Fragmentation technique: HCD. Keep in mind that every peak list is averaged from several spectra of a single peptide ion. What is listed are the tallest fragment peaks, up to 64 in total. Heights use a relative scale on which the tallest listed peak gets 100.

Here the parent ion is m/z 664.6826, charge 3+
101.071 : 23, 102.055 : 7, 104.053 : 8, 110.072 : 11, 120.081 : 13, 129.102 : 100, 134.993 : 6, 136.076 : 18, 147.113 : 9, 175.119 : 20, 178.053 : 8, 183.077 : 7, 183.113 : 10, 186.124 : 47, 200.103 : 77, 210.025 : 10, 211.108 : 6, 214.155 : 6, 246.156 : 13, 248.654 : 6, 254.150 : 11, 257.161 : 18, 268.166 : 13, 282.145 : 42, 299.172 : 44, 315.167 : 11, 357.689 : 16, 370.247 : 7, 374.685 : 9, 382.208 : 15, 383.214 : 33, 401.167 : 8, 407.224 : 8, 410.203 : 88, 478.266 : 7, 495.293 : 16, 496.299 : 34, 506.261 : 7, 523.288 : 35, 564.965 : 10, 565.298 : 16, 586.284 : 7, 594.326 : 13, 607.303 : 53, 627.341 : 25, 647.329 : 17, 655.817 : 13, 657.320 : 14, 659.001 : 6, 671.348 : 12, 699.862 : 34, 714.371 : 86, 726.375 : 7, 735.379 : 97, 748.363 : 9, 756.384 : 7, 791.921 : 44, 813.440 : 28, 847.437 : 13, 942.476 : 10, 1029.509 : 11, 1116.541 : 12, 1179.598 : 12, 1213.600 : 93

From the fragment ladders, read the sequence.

With m/z 664.6826 and charge 3+, the precursor has a neutral mass of 1991.026 Da.

From a start of water plus a proton (19.018), the y ions read from the C-terminal end:
y1 175.119: +156.101 = R
y2 246.156: +71.037 = A
y3 383.214: +137.058 = H
y4 496.299: +113.085 = L/I
y5 627.341: +131.042 = M
y6 714.371: +87.030 = S
y7 813.440: +99.069 = V
y8 942.476: +129.036 = E
y9 1029.509: +87.033 = S
y10 1116.541: +87.032 = S
y11 1213.600: +97.059 = P
Mass difference, last y ion to MH+: 778.43 = residues not identified by this step

b series, read from the N-terminus, starting from a proton (1.007):
b ion 211.108: +210.101 = residues not identified by this step
b ion 282.145: +71.037 = A
b ion 410.203: +128.058 = Q
b ion 523.288: +113.085 = L/I
b ion 594.326: +71.038 = A
b ion 1179.598: +585.272 = residues not identified by this step

From b 594.326, y 1213.600 and the neutral mass: 185.11 = a gap, perhaps G + K

What the steps support is [210.101 Da]AQLA[185.11 Da]PSSEVSMLHAR; they leave the rest open. Leu and Ile weigh the same, so both are written L.

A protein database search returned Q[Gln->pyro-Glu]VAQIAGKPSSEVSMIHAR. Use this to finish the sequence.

210.101 = Q[Gln->pyro-Glu]V (calculated 210.100)
185.11 = GK (calculated 185.116)
The peptide's calculated mass is 1991.026 Da.

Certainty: 99%
Fragment assignments:
- 175.119: y1
- 246.156: y2
- 383.214: y3
- 496.299: y4
- 248.654: y4++
- 627.341: y5
- 714.371: y6
- 357.689: y6++
- 813.440: y7
- 407.224: y7++
- 942.476: y8
- 1029.509: y9
- 1116.541: y10
- 1213.600: y11
- 607.303: y11++
- 671.348: y12++
- 699.862: y13++
- 735.379: y14++
- 791.921: y15++
- 211.108: b2
- 282.145: b3
- 410.203: b4
- 523.288: b5
- 594.326: b6
- 1179.598: b12
- 726.375: y14-H2O++
- 847.437: y16-NH3++
- 506.261: b5-NH3
- 183.113: a2
- 254.150: a3
- 382.208: a4
- 495.293: a5
- 659.001: precursor-NH3+++
- 186.124: int GK
- 200.103: int AQ
- 257.161: int AGK
- 299.172: int VAQ
- 370.247: int IAGK
- 401.167: int PSSE
- 101.071: imm(Q)
- 102.055: imm(E)
- 104.053: imm(M)
- 110.072: imm(H)